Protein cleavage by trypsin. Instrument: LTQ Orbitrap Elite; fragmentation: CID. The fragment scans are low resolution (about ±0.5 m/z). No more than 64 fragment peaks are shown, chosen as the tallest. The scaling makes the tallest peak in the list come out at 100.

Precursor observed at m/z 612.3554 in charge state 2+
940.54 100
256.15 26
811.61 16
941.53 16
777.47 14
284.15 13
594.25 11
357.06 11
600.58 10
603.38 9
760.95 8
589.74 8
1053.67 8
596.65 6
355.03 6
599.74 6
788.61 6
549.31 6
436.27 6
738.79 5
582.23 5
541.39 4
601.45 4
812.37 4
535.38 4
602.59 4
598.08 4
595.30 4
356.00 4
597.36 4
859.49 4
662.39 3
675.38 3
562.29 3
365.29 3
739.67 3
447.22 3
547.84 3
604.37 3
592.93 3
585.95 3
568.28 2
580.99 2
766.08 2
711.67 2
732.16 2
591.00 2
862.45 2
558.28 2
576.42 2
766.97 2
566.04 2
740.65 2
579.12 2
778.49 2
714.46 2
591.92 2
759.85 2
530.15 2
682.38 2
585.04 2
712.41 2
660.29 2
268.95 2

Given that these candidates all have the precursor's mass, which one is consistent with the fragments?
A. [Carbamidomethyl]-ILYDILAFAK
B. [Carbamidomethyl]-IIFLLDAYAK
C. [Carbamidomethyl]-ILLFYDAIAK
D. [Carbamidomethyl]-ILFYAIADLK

A.

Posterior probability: 0.85
Ions assigned: a2 at 256.15, b2 at 284.15, y3 at 365.29, y4 at 436.27, b3 at 447.22, y5 at 549.31, b4 at 562.29, prec-H2O++ at 603.38, y6 at 662.39, b5 at 675.38, y7 at 777.47, y7 13C at 778.49, b6 at 788.61, b7 at 859.49, y8 at 940.54, y8 13C at 941.53, y9 at 1053.67